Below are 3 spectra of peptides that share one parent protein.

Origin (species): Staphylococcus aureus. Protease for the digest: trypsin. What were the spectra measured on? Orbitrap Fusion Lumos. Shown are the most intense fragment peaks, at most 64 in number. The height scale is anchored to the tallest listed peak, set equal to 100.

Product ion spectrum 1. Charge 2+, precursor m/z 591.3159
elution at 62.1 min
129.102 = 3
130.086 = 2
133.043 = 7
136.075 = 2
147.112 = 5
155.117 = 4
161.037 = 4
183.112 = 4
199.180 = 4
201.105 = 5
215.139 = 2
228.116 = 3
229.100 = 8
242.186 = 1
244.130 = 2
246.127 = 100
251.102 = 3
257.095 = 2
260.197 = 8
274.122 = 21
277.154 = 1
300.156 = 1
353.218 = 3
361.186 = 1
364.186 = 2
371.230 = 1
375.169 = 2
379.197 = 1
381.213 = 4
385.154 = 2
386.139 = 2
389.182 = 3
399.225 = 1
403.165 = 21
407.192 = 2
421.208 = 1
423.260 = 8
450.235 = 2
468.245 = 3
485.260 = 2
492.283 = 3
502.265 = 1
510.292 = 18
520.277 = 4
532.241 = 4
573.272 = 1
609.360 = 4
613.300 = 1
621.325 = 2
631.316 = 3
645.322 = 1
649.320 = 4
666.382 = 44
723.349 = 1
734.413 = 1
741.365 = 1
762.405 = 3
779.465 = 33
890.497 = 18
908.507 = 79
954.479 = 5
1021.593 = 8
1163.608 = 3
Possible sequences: {"C[Carbamidomethyl]IEIGVSYLK": "firm"}
Marked peaks: y1-H2O (129.102) | y1-NH3 (130.086) | a1 (133.043) | imm. Y (136.075) | y1 (147.112) | y2-H2O (242.186) | internal-GVS (244.130) | a2 (246.127) | internal-SY (251.102) | y2 (260.197) | b2 (274.122) | internal-YL (277.154) | internal-EIG (300.156) | internal-SYL (364.186) | a3 (375.169) | b3-H2O (385.154) | internal-EIGV (399.225) | b3 (403.165) | internal-GVSY (407.192) | y3 (423.260) | y4-H2O (492.283) | y4 (510.292) | b5 (573.272) | y5 (609.360) | y6 (666.382) | b7-H2O (741.365) | y7 (779.465) | y8-H2O (890.497) | y8 (908.507) | y9 (1021.593)

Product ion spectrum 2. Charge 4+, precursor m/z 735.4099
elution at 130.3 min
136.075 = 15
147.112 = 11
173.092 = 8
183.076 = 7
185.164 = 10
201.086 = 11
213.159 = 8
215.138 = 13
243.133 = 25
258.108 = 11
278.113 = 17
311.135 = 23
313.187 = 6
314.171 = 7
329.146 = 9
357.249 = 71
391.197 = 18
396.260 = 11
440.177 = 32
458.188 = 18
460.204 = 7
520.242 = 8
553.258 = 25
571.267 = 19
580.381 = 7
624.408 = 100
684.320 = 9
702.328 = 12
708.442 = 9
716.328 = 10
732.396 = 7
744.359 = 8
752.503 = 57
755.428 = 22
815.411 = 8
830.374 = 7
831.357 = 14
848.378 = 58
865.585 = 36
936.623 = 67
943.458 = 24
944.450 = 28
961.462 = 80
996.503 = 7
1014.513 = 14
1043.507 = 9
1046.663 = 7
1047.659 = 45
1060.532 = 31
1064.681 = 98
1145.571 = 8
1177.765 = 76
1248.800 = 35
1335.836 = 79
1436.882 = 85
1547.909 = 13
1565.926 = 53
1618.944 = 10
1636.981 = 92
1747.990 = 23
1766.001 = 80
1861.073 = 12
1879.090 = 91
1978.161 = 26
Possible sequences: {"EAQEIYNIVLEAETSAIQAIKPGIPLK": "firm"}
Marked peaks: imm. Y (136.075) | y1 (147.112) | a2 (173.092) | b2-H2O (183.076) | internal-IV-CO (185.164) | b2 (201.086) | internal-IV (213.159) | internal-EI-CO (215.138) | internal-EI (243.133) | internal-QE (258.108) | internal-YN (278.113) | b3-H2O (311.135) | internal-AIQ (313.187) | internal-LEA (314.171) | b3 (329.146) | y3 (357.249) | internal-IYN (391.197) | internal-IKPG (396.260) | b4-H2O (440.177) | b4 (458.188) | internal-EIYN (520.242) | b5-H2O (553.258) | b5 (571.267) | y6 (624.408) | b6-H2O (716.328) | y7 (752.503) | b7-H2O (830.374) | b7-NH3 (831.357) | b7 (848.378) | y8 (865.585) | y9 (936.623) | b8-H2O (943.458) | b8 (961.462) | b9-NH3 (1043.507) | y10-NH3 (1047.659) | b9 (1060.532) | y10 (1064.681) | y11 (1177.765) | y12 (1248.800) | y13 (1335.836) | y14 (1436.882) | y15-H2O (1547.909) | y15 (1565.926) | y16-H2O (1618.944) | y17-H2O (1747.990) | y17 (1766.001) | y18-H2O (1861.073) | y18 (1879.090) | y19 (1978.161)

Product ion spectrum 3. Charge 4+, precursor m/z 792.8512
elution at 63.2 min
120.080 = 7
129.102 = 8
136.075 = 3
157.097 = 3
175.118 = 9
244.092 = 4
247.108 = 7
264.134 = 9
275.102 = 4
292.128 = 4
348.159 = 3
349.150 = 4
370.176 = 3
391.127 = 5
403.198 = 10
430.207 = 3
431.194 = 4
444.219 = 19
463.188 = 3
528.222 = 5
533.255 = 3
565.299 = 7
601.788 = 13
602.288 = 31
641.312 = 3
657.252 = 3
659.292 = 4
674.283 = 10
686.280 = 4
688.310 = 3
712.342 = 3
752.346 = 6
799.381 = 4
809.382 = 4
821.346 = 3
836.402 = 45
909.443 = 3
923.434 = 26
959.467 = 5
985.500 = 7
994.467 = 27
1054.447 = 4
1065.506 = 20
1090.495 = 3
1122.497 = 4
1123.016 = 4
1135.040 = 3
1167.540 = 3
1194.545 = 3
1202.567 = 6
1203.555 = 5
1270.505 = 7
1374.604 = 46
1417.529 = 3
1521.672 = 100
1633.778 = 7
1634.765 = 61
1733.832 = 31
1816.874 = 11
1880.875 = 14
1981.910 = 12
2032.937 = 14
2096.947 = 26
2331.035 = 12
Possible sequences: {"QYGVNEM[Oxidation]SFDTM[Oxidation]VLFGDHAASPHGTPGDR": "firm"}
Marked peaks: imm. F (120.080) | internal-GV-CO (129.102) | imm. Y (136.075) | internal-GV (157.097) | y1 (175.118) | internal-NE (244.092) | a2 (264.134) | b2-NH3 (275.102) | b2 (292.128) | internal-TM[Oxidation]V (348.159) | b3 (349.150) | y7²⁺ (370.176) | internal-NEM[Oxidation] (391.127) | b4-H2O (430.207) | b4-NH3 (431.194) | y4 (444.219) | internal-DTM[Oxidation]V (463.188) | y11²⁺ (533.255) | y12²⁺ (601.788) | y6 (602.288) | y13²⁺ (659.292) | b6-NH3 (674.283) | y15-H2O²⁺ (752.346) | y16-NH3²⁺ (809.382) | y8 (836.402) | y9 (923.434) | y10 (994.467) | y11 (1065.506) | y21²⁺ (1122.497) | y12 (1202.567) | b11-H2O (1270.505) | y14 (1374.604) | b12-H2O (1417.529) | y15 (1521.672) | y16 (1634.765) | y17 (1733.832) | y18-CH4SO (1816.874) | y18 (1880.875) | y19 (1981.910) | y20-CH4SO (2032.937) | y20 (2096.947) | y22 (2331.035)

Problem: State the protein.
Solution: Uncharacterized peptidase SAV1708 (SAV1708, Q99TF5).

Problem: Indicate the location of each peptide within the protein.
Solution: CIEIGVSYLK (149-158), QYGVNEMSFDTMVLFGDHAASPHGTPGDR (176-204), EAQEIYNIVLEAETSAIQAIKPGIPLK (239-265).

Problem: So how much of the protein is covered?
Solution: The covered part amounts to 66 of 351 residues (19%).